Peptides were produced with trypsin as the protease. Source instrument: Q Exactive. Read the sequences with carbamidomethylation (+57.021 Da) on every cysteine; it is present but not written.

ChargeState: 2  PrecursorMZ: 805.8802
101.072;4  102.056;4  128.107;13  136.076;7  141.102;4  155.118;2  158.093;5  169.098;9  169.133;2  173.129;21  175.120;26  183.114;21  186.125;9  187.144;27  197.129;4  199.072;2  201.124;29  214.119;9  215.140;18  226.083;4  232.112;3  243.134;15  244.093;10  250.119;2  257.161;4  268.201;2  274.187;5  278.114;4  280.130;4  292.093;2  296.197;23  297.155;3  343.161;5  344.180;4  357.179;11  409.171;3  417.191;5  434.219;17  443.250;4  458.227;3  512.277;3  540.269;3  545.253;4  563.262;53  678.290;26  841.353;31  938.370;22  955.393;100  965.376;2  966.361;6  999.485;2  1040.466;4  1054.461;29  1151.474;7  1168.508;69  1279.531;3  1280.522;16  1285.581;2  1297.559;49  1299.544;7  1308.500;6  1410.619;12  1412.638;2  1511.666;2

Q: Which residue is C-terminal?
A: R, arginine.

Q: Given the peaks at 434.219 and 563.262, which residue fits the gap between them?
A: The gap is 129.043, which matches glutamate (E), residue mass 129.043.

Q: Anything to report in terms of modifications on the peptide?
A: Nope.

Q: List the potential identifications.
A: VTIENVNYDECVR - near certain

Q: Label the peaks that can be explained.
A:
mz,ion
102.056,imm(E)
136.076,imm(Y)
158.093,y1-17
173.129,a2
175.120,y1
183.114,b2-18
186.125,internal NV-28
187.144,internal TI-28
197.129,internal TI-18
201.124,b2
214.119,internal NV
215.140,internal TI
226.083,internal EN-18
243.134,internal IE
244.093,internal EN
250.119,internal NY-28
257.161,y2-17
274.187,y2
278.114,internal NY
296.197,b3-18
343.161,internal ENV
344.180,internal TIE
357.179,internal IEN
417.191,y3-17
434.219,y3
443.250,b4
458.227,internal TIEN
540.269,b5-17
545.253,y4-18
563.262,y4
678.290,y5
841.353,y6
938.370,y7-17
955.393,y7
1054.461,y8
1151.474,y9-17
1168.508,y9
1279.531,y10-18
1280.522,y10-17
1297.559,y10
1410.619,y11
1511.666,y12

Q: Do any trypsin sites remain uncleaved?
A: None present.

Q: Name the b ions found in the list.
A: b2 and b4.

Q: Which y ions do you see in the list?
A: y1, y2, y3, y4, y5, y6, y7, y8, y9, y10, y11 and y12.